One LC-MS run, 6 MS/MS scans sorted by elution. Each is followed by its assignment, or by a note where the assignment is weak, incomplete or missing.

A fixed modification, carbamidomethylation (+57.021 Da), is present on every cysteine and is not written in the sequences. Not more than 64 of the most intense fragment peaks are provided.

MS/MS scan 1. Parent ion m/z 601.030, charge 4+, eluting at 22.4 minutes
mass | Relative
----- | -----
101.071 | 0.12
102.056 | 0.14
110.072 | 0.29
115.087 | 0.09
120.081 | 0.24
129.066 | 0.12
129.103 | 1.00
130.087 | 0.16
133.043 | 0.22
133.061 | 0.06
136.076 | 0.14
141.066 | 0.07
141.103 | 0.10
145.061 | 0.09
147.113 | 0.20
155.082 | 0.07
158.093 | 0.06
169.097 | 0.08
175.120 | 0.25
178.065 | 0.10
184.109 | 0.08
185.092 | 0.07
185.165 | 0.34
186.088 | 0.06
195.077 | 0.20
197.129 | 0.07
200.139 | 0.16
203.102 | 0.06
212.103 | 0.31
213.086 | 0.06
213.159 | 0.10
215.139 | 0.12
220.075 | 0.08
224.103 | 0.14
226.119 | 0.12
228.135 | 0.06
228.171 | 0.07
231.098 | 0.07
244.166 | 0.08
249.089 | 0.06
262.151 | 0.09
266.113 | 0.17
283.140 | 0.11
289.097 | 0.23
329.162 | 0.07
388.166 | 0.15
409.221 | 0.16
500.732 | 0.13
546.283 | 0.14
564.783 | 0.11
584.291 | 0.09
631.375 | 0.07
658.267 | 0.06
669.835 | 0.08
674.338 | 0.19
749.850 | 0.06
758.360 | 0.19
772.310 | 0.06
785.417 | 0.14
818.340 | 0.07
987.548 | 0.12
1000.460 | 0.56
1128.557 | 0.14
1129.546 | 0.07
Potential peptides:
1. NPACSGANICQVKPNDQHFSR picked at isotope +1 (strong)
Share of listed intensity explained: 57%
From protein: Cation-independent mannose-6-phosphate receptor (IGF2R, P11717)
Order not shown by the fragments: N1-P2, C4-A7, C10-V12, P14-D16
Matched peaks: imm Q 101.071; imm H 110.072; imm F 120.081; internal GA 129.066; imm C(cam) 133.043; internal PA-CO 141.103; internal SG 145.061; y1-NH3 158.093; internal PA 169.097; y1 175.120; a2 184.109; internal AN 186.088; b2-NH3 195.077; internal NI-CO 200.139; b2 212.103; internal NI 228.135; internal VK 228.171; y2 262.151; b3-NH3 266.113; b3 283.140; internal CQ 289.097; y5-NH3 2+ 329.162; internal NIC 388.166; y3 409.221; y8 2+ 500.732; y4 546.283; y9 2+ 564.783; b7 658.267; y11-NH3 2+ 669.835; y5 674.338; y12-NH3 2+ 749.850; y12 2+ 758.360; b8 772.310; y8 1000.460; y9 1128.557

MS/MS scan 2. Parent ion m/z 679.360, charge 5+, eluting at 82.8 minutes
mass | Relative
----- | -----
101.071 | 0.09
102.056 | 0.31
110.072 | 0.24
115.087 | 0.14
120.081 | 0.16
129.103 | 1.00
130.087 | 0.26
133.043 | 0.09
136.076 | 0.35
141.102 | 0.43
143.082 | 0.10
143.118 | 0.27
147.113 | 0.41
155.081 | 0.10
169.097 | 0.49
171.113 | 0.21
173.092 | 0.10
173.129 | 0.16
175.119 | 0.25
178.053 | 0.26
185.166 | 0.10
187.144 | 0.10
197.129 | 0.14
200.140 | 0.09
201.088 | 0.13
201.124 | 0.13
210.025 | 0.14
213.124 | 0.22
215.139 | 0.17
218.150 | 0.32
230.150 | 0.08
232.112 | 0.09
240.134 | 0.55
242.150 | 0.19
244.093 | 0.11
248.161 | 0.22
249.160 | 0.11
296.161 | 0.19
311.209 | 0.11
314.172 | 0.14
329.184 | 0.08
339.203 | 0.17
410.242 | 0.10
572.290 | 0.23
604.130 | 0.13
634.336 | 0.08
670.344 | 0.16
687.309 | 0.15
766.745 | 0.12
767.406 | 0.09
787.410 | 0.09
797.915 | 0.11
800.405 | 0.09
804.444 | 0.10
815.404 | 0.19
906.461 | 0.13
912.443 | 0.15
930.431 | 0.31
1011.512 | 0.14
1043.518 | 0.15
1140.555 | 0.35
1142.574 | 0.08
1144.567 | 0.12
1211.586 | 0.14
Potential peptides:
1. PAAVAAENEEIGSHIKHRVQELGHGCAALVTK (strong)
Share of listed intensity explained: 41%
From protein: Talin-1 (TLN1, Q9Y490)
Order not shown by the fragments: P1-A2, A6-E10, G12-V30
Matched peaks: imm Q 101.071; imm E 102.056; imm H 110.072; y1-H2O 129.103; y1-NH3 130.087; imm C(cam) 133.043; a2 141.102; y1 147.113; b2 169.097; y2-H2O 230.150; b3 240.134; internal AAV 242.150; y2 248.161; a4 311.209; b4 339.203; b5 410.242; y21 3+ 766.745; b16-H2O 2+ 800.405; y22 3+ 804.444

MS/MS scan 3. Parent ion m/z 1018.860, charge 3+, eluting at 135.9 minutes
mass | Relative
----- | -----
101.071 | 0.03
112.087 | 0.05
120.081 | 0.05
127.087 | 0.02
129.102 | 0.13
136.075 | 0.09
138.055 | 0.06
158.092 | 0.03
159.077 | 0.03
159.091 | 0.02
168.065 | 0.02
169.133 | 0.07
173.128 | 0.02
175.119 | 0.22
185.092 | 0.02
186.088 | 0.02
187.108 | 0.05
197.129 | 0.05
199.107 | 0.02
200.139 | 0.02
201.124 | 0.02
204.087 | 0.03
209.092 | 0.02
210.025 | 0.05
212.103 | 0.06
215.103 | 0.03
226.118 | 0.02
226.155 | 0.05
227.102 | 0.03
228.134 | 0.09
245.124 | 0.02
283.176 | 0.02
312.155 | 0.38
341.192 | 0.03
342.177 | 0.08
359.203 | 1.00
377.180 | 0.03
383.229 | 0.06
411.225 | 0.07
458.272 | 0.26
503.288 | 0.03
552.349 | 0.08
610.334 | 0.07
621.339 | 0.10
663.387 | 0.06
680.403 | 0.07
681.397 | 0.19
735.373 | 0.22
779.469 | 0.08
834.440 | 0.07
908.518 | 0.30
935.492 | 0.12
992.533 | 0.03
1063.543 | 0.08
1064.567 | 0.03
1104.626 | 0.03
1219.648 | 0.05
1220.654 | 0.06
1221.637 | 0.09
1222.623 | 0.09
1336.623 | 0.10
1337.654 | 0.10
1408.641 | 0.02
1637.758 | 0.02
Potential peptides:
1. VQGPKGLVEPVDVVDNADGTQTVNYVPSR picked at isotope +1 (strong)
Share of listed intensity explained: 80%
From protein: Filamin-A (FLNA, P21333)
Order not shown by the fragments: V1-Q2, G3-L7, V13-A17, G19-T20, P27-S28
Matched peaks: imm Q 101.071; imm R-NH3 112.087; imm Y 136.075; y1-NH3 158.092; internal GT 159.077; internal PV-CO 169.133; internal TV-CO 173.128; y1 175.119; internal PS 185.092; internal QG 186.088; internal VD-CO 187.108; internal PV 197.129; internal EP-CO 199.107; a2 200.139; internal TV 201.124; internal EP-H2O 209.092; internal VD 215.103; internal PK 226.155; internal EP 227.102; b2 228.134; y2-NH3 245.124; internal GPK 283.176; internal PVD 312.155; y3-H2O 341.192; y3-NH3 342.177; y3 359.203; internal VNY 377.180; internal PVDV 411.225; y4 458.272; b10 2+ 503.288; b12 2+ 610.334; y5 621.339; b7-NH3 663.387; b7 680.403; y6 735.373; b8 779.469; y7 834.440; b9 908.518; y8 935.492; y9 1063.543; b11 1104.626; b12 1219.648; b12 iso1 1220.654; y11 1221.637; y12 1336.623

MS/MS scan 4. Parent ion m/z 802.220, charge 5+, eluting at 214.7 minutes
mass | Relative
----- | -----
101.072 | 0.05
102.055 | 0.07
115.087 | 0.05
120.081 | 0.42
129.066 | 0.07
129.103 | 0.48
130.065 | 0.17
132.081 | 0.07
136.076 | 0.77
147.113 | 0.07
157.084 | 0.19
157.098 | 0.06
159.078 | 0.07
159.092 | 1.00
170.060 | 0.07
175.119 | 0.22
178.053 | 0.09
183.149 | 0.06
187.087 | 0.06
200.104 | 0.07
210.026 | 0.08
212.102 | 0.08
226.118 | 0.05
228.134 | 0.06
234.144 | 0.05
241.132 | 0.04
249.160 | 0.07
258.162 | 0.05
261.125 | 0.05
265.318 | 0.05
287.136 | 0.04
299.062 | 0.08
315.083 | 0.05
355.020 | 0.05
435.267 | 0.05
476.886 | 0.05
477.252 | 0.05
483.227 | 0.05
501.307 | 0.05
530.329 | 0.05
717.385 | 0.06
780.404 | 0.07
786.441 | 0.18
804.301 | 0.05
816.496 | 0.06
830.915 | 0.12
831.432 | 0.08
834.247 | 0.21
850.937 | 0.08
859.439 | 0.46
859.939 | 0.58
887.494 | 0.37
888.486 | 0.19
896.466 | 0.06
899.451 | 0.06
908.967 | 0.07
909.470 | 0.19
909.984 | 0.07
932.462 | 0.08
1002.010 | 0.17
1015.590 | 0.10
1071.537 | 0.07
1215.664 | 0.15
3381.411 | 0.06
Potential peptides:
1. AGALNSNDAFVLKTPSAAYLWVGTGASEAEKTGAQELLR (strong)
Share of listed intensity explained: 66%
From protein: Gelsolin (GSN, P06396)
Order not shown by the fragments: A1-G2, L4-L20, G25-E28, A29-E30, G33-Q35, E36-L38
Matched peaks: a2 101.072; imm E 102.055; imm F 120.081; b2 129.066; internal VG-CO 129.103; imm Y 136.076; internal VG 157.098; internal SA 159.078; imm W 159.092; y1 175.119; b3 200.104; internal LN 228.134; internal GTGA 287.136; y4 530.329; y15 2+ 780.404; y7 786.441; y16 2+ 830.915; y17-NH3 2+ 850.937; y17 2+ 859.439; y17 2+ iso1 859.939; y8 887.494; y18 2+ 908.967; y19 2+ 1002.010; y9 1015.590; y11 1215.664

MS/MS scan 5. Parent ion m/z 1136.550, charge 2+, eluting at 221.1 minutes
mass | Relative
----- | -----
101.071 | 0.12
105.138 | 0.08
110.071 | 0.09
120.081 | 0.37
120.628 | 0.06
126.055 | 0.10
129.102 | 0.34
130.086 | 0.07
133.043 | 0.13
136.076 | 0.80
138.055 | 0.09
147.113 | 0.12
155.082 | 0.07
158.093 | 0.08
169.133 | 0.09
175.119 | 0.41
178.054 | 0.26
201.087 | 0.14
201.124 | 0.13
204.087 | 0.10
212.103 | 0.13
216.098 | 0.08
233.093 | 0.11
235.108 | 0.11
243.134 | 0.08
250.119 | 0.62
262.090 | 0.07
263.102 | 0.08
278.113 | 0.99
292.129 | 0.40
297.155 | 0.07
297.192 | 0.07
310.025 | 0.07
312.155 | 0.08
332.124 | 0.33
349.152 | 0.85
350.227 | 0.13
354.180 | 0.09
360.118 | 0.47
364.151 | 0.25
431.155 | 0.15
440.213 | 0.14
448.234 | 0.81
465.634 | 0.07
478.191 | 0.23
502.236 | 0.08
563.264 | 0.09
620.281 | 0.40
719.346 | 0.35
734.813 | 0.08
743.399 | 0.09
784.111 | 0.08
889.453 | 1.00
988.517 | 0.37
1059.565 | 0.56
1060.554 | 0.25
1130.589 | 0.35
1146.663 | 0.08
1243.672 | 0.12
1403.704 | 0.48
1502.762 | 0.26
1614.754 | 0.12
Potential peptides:
1. NYAEYQVCLAAVGLVGDLCR picked at isotope +1 (strong)
Share of listed intensity explained: 69%
From protein: Importin subunit beta-1 (KPNB1, Q14974)
Order not shown by the fragments: N1-Y2, Y5-Q6, G13-L14, L18-C19
Matched peaks: imm Q 101.071; imm C(cam) 133.043; imm Y 136.076; y1-NH3 158.093; y1 175.119; internal AE 201.087; internal YA 235.108; a2 250.119; b2 278.113; internal YQ 292.129; b3-NH3 332.124; b3 349.152; internal YAE 364.151; y3 448.234; b4 478.191; y4 563.264; y5 620.281; y6 719.346; y8 889.453; y9 988.517; y10 1059.565; y11 1130.589; y12 1243.672; y13 1403.704; y14 1502.762

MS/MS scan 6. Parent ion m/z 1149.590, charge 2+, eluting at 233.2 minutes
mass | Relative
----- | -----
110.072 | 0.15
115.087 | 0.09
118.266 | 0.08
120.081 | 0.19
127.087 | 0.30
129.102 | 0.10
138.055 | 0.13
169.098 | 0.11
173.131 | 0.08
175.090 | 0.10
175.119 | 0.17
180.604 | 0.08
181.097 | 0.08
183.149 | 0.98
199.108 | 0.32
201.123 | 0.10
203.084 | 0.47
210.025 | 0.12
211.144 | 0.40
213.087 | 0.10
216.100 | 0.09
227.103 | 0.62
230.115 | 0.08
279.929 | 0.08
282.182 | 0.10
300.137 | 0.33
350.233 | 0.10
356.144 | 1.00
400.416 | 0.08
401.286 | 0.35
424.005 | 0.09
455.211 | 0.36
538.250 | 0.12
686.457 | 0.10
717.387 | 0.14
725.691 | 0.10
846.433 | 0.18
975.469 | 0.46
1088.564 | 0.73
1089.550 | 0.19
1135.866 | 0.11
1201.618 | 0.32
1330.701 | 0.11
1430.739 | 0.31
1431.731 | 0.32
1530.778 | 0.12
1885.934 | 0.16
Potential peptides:
1. AMPLPEEVTQ(+0.98)ILEENSDLIR (moderate)
2. AMPLPEEVTQILEENSDLIR picked at isotope +1 (very weak)
From protein: Elongation factor-like GTPase 1 (EFL1, Q7Z2Z2)
Matched peaks (best match): a2 175.090; y1 175.119; b2 203.084; b3 300.137; internal PEE 356.144; y3 401.286; internal PEEV 455.211; y6 717.387; y7 846.433; y8 975.469; y9 1088.564; y11 1330.701; y12 1431.731; y13 1530.778; y16 1885.934

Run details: Taxonomy: Homo sapiens. Sample details: material: peripheral blood mononuclear cells; treatment: untreated control; extract: cytoplasmic proteins; method: LC-MS/MS, Q Exactive. Digested with trypsin. Fragment ions were generated by HCD.